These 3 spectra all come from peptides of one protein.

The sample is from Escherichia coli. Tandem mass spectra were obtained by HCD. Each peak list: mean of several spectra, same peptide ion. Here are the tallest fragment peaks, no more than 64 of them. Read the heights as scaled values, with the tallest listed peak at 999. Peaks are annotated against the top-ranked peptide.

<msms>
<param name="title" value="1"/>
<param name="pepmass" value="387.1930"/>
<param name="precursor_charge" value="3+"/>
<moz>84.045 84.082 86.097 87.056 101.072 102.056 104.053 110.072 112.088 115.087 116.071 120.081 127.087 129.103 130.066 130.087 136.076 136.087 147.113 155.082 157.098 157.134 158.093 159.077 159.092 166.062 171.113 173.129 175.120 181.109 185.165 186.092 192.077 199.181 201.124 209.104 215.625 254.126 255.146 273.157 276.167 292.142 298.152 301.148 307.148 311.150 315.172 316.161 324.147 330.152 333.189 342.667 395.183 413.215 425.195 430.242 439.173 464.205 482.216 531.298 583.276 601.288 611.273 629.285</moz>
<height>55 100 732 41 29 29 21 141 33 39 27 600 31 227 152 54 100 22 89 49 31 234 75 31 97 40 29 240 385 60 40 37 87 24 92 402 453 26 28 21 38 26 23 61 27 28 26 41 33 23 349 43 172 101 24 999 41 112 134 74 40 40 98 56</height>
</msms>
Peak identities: 175.120 y1 +R | 276.167 y2 +T | 333.189 y3 +G | 430.242 y4 +P | 215.625 y4++ | 209.104 b2 +AH | 395.183 b3 +W | 482.216 b4 +S | 629.285 b5 +F | 158.093 y1-NH3 | 316.161 y3-NH3 | 413.215 y4-NH3 | 464.205 b4-H2O | 611.273 b5-H2O | 181.109 a2 | 601.288 a5 | 127.087 internal PG-CO | 155.082 internal PG | 159.077 internal GT | 324.147 internal HW | 110.072 immonium H | 112.088 immonium R-NH3 | 120.081 immonium F | 159.092 immonium W
Best match: AHWSFTPGTR
Chance of being right: 99%

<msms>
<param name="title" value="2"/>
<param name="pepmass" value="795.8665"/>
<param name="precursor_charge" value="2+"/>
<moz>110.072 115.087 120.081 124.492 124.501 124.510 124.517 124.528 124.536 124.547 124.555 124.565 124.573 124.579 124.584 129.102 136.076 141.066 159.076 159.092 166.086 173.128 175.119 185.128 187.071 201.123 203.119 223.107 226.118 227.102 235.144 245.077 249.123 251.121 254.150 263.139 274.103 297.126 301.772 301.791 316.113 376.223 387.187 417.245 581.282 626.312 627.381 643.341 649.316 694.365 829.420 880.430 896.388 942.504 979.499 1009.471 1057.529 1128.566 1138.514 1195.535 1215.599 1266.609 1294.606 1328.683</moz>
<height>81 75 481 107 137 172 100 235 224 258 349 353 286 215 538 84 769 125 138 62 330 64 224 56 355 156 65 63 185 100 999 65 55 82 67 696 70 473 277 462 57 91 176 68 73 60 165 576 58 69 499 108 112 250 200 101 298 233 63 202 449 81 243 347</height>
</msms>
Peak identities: 166.086 y1 +F | 297.126 y2 +M | 187.071 b2 +AD | 316.113 b3 +E | 896.388 b8 | 1009.471 b9 +I | 1138.514 b10 +E | 1195.535 b11 +G | 1294.606 b12 +V | 159.076 a2 | 1266.609 a12 | 581.282 internal PQAFH | 694.365 internal PQAFHI | 110.072 immonium H | 120.081 immonium F
Best match: ADEPQAFHIEGVMF
Chance of being right: 99%

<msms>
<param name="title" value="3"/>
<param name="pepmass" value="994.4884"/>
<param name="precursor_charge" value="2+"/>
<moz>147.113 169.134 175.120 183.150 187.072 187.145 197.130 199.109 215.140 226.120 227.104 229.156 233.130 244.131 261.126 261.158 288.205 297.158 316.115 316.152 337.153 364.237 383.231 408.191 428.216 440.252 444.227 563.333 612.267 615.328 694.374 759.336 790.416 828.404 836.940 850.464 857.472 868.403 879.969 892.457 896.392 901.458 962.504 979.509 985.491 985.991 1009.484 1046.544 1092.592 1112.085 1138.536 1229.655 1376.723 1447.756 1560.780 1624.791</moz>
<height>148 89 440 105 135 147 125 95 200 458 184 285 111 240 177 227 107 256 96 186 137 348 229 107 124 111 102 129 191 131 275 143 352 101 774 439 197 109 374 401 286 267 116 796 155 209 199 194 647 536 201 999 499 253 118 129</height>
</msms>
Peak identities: 175.120 y1 +R | 288.205 y2 +I | 563.333 y4 +FQ | 694.374 y5 +M | 850.464 y7 +GV | 979.509 y8 +E | 1092.592 y9 +I | 1229.655 y10 +H | 615.328 y10++ | 1376.723 y11 +F | 1447.756 y12 +A | 836.940 y14++ +PQ | 901.458 y15++ +E | 187.072 b2 +AD | 316.115 b3 +E | 612.267 b6 +PQA | 759.336 b7 +F | 896.392 b8 +H | 1009.484 b9 +I | 892.457 y15-H2O++ | 868.403 a8 | 985.491 p-H2O++ | 199.109 internal EP-CO | 226.120 internal PQ | 227.104 internal EP | 297.158 internal PQA | 444.227 internal PQAF | 985.991 p-H2O++ 13C
Best match: ADEPQAFHIEGVMFQIR
Chance of being right: 99%

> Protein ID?
Cell division protein FtsP (ftsP, P26648).

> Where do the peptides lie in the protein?
AHWSFTPGTR (55-64), ADEPQAFHIEGVMF (390-403), ADEPQAFHIEGVMFQIR (390-406).

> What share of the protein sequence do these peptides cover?
Residues covered: 27; residues in the protein: 470; coverage: 6%.